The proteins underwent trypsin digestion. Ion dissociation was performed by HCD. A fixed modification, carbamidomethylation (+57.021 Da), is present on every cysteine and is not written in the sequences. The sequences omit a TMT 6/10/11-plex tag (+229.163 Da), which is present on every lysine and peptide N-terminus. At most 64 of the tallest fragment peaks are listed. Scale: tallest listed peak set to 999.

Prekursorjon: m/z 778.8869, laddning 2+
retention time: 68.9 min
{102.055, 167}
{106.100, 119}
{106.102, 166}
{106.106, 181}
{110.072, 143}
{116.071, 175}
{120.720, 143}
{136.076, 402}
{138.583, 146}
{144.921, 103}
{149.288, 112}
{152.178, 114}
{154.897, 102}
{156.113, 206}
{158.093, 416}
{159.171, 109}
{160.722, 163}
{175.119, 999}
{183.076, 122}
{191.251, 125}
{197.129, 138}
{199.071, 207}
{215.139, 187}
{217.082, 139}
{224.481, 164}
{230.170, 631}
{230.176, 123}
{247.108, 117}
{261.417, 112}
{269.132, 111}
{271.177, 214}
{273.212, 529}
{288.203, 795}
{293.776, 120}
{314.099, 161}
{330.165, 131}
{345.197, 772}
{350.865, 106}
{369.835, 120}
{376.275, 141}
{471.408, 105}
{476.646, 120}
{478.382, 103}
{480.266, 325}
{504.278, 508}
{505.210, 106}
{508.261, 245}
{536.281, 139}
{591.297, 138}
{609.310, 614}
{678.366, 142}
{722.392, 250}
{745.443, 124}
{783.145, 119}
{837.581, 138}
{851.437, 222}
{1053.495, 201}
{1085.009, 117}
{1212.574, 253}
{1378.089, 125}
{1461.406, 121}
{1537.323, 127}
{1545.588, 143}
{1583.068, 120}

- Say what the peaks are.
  {"175.119": "y1", "288.203": "y2", "504.278": "y4", "1212.574": "y10", "345.197": "b1", "508.261": "b2", "609.310": "b3", "722.392": "b4", "851.437": "b5", "1053.495": "b7", "158.093": "y1-NH3", "271.177": "y2-NH3", "591.297": "b3-H2O", "480.266": "a2", "197.129": "int TL-H2O", "199.071": "int ES-H2O", "215.139": "int TL", "217.082": "int ES", "330.165": "int LES", "102.055": "Imm-E", "136.076": "Imm-Y", "230.170": "cleaved tag"}

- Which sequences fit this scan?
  {"DYTLESDSELR": "secure"}

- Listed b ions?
  b1, b2, b3, b4, b5 and b7.

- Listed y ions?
  y1, y2, y4 and y10.

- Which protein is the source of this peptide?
  Protein CLP1 homolog (cbc, Q7K284), residues 8 to 18.

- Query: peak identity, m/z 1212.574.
  The peak at m/z 1212.574 is the ion y10, which here means the last 10 residues (YTLESDSELR), charge 1+.